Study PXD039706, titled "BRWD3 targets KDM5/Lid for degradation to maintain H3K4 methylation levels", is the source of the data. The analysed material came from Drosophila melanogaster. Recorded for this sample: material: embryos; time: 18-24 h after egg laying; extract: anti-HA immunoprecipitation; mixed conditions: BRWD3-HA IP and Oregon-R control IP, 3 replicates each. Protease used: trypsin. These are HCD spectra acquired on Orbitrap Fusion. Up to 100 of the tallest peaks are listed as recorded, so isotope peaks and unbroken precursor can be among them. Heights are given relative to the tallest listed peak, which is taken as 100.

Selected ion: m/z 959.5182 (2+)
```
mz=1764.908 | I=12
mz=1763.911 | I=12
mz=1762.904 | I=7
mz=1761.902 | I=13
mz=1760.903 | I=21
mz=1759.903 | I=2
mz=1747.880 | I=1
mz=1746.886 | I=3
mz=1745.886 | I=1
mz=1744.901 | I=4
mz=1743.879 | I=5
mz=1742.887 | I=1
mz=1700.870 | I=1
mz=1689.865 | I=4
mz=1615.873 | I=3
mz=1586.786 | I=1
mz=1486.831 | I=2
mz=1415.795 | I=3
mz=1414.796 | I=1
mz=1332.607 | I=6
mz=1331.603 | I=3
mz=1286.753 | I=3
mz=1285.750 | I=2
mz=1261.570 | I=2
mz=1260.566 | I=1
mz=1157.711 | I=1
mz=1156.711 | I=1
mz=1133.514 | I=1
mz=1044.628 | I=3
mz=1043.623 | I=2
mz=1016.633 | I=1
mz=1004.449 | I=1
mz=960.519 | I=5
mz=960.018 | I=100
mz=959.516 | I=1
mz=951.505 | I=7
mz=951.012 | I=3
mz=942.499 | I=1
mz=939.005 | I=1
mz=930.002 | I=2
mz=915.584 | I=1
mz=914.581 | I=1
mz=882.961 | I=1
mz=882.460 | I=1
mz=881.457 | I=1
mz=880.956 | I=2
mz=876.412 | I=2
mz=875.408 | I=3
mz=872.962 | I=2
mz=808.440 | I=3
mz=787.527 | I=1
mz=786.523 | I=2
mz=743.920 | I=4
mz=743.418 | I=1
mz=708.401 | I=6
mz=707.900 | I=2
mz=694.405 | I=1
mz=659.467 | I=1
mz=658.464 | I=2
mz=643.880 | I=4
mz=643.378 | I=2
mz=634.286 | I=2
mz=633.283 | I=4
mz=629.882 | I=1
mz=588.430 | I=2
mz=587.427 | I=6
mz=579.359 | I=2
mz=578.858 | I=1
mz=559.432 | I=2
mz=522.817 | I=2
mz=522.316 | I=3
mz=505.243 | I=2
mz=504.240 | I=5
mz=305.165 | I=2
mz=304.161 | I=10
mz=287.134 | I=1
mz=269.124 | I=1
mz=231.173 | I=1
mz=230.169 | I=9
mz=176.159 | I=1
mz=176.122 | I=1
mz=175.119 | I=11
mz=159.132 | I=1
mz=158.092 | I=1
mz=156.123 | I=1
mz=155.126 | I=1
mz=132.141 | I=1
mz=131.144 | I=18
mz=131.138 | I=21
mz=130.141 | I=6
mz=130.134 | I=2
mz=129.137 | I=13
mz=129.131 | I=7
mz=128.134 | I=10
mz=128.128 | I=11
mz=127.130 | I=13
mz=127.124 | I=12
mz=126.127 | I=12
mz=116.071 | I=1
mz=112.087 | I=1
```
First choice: [TMT6plex]-K[TMT6plex]AQQELEEAEER 0.99
Modified residues: a TMT 6/10/11-plex tag on the N-terminus and a TMT 6/10/11-plex tag on K1
Theoretical neutral mass: 1917.0209 Da
Mass error: +0.5 ppm
Matched intensity: 45%
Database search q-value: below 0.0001
Residues whose order the peaks leave open: none
Ions assigned: 112.087 R-NH3 immonium | 126.127 reporter ion | 127.124 reporter ion | 127.130 reporter ion | 128.128 reporter ion | 128.134 reporter ion | 129.131 reporter ion | 129.137 reporter ion | 130.134 reporter ion | 130.141 reporter ion | 131.138 reporter ion | 131.144 reporter ion | 132.141 reporter ion isotope | 158.092 y1-NH3 | 175.119 y1 | 176.122 y1 isotope | 230.169 cleaved tag | 231.173 cleaved tag isotope | 287.134 y2-NH3 | 304.161 y2 | 305.165 y2 isotope | 504.240 y4 | 505.243 y4 isotope | 559.432 a1 | 578.858 b6^2+ | 587.427 b1 | 588.430 b1 isotope | 633.283 y5 | 634.286 y5 isotope | 643.378 b7^2+ | 658.464 b2 | 659.467 b2 isotope | 707.900 b8^2+ | 743.418 b9^2+ | 786.523 b3 | 787.527 b3 isotope | 875.408 y7 | 876.412 y7 isotope | 914.581 b4 | 915.584 b4 isotope | 959.516 precursor^2+ | 1004.449 y8 | 1043.623 b5 | 1044.628 b5 isotope | 1156.711 b6 | 1260.566 y10 | 1285.750 b7 | 1331.603 y11 | 1414.796 b8